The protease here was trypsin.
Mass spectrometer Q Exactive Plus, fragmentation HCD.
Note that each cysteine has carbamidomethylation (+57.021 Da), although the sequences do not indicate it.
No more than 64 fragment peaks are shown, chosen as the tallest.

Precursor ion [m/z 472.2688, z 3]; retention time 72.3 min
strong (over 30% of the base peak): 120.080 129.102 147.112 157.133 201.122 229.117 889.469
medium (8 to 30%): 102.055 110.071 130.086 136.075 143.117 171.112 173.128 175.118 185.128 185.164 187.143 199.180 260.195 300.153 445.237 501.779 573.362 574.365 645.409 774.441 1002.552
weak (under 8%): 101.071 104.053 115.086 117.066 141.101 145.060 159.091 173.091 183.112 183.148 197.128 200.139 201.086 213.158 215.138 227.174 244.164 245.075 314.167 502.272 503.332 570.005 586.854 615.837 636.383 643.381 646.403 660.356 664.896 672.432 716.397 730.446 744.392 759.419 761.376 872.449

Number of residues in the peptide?
Its length is 13 residues.

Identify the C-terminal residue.
Lysine, symbol K.

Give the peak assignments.
147.112 (y1), 260.195 (y2), 503.332 (y4), 574.365 (y5), 774.441 (y7), 889.469 (y8), 445.237 (y8++), 1002.552 (y9), 501.779 (y9++), 615.837 (y11++), 185.128 (b2), 300.153 (b3), 129.102 (y1-H2O), 130.086 (y1-NH3), 200.139 (y3-NH3++), 872.449 (y8-NH3), 157.133 (a2), 173.091 (internal-EA-CO), 199.180 (internal-LI-CO), 201.086 (internal-EA), 201.122 (internal-ID-CO), 227.174 (internal-LI), 229.117 (internal-ID), 245.075 (internal-DE), 102.055 (immonium E)

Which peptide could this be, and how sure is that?
AIDLIDEAASRIK [0.99]

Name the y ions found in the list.
y1, y2, y4, y5, y7, y8, y9 and y11.

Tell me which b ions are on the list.
b2 and b3.